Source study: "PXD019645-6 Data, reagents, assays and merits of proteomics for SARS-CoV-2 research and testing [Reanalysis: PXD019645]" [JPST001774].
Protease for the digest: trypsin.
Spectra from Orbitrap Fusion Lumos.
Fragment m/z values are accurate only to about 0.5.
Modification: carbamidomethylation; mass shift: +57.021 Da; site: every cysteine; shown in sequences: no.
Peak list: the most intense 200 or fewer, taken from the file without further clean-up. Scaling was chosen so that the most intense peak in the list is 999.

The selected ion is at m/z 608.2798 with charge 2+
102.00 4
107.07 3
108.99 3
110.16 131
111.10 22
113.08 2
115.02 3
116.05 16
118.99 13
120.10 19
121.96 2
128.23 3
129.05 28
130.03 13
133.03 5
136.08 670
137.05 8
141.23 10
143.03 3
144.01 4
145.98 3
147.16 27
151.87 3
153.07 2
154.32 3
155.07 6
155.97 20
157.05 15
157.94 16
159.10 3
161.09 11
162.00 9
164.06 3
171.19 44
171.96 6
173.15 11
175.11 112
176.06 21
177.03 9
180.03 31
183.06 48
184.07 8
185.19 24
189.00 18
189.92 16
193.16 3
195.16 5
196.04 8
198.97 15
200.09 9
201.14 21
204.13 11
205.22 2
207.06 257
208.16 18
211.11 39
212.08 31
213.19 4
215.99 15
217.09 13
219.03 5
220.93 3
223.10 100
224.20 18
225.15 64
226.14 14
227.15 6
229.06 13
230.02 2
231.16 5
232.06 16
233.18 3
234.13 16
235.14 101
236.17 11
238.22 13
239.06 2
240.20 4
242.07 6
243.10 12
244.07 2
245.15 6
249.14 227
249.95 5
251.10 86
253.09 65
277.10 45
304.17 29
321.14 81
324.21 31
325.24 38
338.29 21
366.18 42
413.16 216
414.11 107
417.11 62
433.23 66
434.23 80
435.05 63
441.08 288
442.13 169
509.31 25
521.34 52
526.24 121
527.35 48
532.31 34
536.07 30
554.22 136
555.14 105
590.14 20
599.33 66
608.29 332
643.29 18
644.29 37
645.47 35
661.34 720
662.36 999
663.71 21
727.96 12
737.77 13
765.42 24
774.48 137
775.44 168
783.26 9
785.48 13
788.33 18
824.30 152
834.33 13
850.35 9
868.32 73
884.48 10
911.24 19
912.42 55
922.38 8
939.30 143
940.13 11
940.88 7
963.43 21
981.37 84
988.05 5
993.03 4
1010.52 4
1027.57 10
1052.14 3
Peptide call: YLDYEDLER
Certainty: 99%
Formula: C54H78N12O20; Theoretical neutral mass: 1214.5455 Da; Error: -0.4 ppm; Bond coverage: 7 of 8; Precursor neutral mass: 1214.545 Da
Identified fragments: 661.34 [y5], 249.14 [a2], 413.16 [y6^2], 824.30 [y6], 939.30 [y7], 175.11 [y1], 599.33 [prec-18^2], 417.11 [y3], 912.42 [b7], 277.10 [b2], 644.29 [y5-17], 532.31 [y4], 304.17 [y2], 940.13 [y7+i]